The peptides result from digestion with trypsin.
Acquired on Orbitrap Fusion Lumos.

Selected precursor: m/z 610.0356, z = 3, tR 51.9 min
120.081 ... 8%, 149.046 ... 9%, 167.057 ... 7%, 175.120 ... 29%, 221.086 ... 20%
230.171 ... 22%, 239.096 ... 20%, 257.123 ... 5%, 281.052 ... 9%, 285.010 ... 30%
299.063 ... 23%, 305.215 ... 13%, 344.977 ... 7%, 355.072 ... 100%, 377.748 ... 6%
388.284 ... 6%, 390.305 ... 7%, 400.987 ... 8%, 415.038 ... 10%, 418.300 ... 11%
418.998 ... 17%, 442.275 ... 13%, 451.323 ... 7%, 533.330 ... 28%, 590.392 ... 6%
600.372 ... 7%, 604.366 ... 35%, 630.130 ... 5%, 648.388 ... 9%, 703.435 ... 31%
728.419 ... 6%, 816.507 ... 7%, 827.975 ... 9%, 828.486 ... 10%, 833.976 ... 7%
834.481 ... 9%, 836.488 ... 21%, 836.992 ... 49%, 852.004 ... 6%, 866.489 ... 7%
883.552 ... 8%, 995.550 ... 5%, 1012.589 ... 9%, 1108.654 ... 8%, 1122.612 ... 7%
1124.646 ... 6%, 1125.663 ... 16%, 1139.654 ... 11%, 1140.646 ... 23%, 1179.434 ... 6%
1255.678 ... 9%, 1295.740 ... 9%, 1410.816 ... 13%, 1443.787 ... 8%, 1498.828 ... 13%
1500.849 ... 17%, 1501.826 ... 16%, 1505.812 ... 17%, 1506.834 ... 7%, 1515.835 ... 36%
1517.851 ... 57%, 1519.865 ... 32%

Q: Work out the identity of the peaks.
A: 175.120 y1 +R; 377.748 y3 2+ +FK(tmtpro); 442.275 y4 2+ +E; 1012.589 y5 +E; 1125.663 y6 +L; 1295.740 y8 +AV; 648.388 y8 2+; 1410.816 y9 +D; 418.300 b1 +(tmtpro)-L; 533.330 b2 +D; 604.366 b3 +A; 703.435 b4 +V; 816.507 b5 +L; 590.392 y2-NH3; 866.489 y4-NH3; 995.550 y5-NH3; 390.305 a1; 120.081 immonium F; 305.215 whole tag

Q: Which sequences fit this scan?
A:
1. (tmtpro)-LDAVLEEFK(tmtpro)R, probability 0.99

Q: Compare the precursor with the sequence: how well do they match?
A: Calc. m/z 610.0323, error +5.4 ppm.

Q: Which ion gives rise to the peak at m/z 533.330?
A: Peak m/z 533.330 -> b2: the first 2 residues (LD), charge 1+.

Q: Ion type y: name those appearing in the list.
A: y1, y3, y4, y5, y6, y8 and y9.

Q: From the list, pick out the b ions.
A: b1, b2, b3, b4 and b5.